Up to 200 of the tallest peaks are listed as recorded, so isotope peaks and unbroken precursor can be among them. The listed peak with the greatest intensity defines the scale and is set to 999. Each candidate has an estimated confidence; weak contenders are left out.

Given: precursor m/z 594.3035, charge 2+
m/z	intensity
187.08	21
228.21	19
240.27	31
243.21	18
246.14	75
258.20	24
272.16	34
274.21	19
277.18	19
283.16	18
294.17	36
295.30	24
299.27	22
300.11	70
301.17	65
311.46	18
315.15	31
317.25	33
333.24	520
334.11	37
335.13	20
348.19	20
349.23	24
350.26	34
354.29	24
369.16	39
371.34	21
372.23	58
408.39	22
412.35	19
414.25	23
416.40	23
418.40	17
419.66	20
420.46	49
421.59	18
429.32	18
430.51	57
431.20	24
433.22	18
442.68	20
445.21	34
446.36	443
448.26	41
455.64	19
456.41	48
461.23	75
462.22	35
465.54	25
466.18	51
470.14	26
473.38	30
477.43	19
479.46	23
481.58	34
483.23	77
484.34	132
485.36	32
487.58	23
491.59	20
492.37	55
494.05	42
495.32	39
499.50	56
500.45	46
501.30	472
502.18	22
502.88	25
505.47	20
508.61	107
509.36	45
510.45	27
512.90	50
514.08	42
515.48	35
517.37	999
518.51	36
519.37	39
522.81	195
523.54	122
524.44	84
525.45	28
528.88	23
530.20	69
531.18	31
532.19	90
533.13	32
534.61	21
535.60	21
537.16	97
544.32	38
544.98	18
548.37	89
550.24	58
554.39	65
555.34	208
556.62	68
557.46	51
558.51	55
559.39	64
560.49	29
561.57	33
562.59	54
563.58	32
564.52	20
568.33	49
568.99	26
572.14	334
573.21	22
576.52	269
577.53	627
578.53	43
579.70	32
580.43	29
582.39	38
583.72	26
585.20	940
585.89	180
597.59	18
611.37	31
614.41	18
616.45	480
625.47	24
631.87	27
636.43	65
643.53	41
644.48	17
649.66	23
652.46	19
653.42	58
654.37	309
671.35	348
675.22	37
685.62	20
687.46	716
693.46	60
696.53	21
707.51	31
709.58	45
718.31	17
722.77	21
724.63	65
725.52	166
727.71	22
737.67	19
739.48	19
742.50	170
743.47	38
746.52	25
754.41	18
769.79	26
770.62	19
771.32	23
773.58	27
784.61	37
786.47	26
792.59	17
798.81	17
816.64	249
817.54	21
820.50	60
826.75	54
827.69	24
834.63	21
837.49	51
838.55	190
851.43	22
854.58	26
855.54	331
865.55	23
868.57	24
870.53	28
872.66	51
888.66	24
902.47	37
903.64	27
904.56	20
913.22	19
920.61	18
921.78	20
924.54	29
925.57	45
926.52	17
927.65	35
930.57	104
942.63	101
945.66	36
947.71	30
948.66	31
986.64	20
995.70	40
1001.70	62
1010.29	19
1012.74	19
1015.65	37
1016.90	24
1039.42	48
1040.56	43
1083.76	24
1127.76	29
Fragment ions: 246.14: y_2+ | 333.24: y_3+ | 446.36: y_4+ | 517.37: y_5+ | 616.45: y_6+ | 687.46: y_7+ | 816.64: y_8+ | 930.57: y_9+ | 187.08: b_2+ | 258.20: b_3+ | 372.23: b_4+ | 501.30: b_5+ | 671.35: b_7+ | 742.50: b_8+ | 855.54: b_9+ | 942.63: b_10+ | 483.23: b_5-H2O+ | 484.34: b_5-NH3+ | 555.34: b_6-NH3+ | 654.37: b_7-NH3+ | 725.52: b_8-NH3+ | 837.49: b_9-H2O+ | 838.55: b_9-NH3+ | 924.54: b_10-H2O+ | 585.20: p-H2O++ | 485.36: b_5-NH3+ isotope | 502.18: b_5+ isotope | 518.51: y_5+ isotope | 743.47: b_8+ isotope | 817.54: y_8+ isotope
Peptide: ADANEAVALSAR (99%)
Elemental formula: C48H82N16O19
Precursor mass error: -1.5 ppm
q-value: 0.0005
Source protein: Large ribosomal subunit protein uL4 (rplD, P42921)
Residues: 157-168
Species: Bacillus subtilis
Peptide ends: one end was not made by the enzyme
Residues the ladder does not order: A1-D2, A11-R12

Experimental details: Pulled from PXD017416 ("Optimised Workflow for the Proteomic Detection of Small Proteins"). Sample organism: Bacillus subtilis subsp. subtilis str. 168. The proteins were cleaved with trypsin. Fragmentation mode: CID. Fragment tolerance: 0.5 m/z.